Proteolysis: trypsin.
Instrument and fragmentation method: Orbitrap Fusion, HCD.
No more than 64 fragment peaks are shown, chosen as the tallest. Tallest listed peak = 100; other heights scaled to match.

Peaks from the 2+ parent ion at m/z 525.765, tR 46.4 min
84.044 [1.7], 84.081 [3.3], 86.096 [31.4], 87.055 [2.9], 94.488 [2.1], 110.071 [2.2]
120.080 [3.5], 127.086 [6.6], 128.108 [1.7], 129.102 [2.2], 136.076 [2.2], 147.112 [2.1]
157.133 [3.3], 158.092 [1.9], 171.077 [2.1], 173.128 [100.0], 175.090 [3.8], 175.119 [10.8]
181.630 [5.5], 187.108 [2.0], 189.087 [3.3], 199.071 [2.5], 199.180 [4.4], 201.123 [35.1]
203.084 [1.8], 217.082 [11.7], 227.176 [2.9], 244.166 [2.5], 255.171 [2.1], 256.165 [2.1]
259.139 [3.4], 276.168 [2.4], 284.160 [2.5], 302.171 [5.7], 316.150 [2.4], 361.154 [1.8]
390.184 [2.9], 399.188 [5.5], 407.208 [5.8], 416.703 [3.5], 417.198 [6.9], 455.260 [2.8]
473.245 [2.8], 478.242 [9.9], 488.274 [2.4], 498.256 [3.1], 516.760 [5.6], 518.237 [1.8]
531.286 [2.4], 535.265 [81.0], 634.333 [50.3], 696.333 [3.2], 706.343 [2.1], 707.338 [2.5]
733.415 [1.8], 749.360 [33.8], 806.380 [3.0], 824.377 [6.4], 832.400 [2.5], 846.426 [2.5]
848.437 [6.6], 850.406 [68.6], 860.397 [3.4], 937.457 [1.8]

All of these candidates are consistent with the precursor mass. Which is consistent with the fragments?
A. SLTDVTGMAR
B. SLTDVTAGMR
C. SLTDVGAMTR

Answer: C
Ion matches (b and y): 8 for A, 8 for B and 11 for C.

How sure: almost certain
Fragment annotation:
  175.12 y1
  276.17 y2
  407.21 y3
  478.24 y4
  535.27 y5
  634.33 y6
  749.36 y7
  850.41 y8
  201.12 b2
  302.17 b3
  417.20 b4
  158.09 y1-NH3
  259.14 y2-NH3
  390.18 y3-NH3
  518.24 y5-NH3
  832.40 y8-H2O
  416.70 y8-H2O 2+
  473.25 y9-H2O 2+
  284.16 b3-H2O
  399.19 b4-H2O
  498.26 b5-H2O
  173.13 a2
  516.76 precursor-H2O 2+
  175.09 int AM-CO
  189.09 int TD-CO
  199.07 int TD-H2O
  203.08 int AM
  217.08 int TD
  316.15 int TDV
  361.15 int GAMT
  86.10 L/I immonium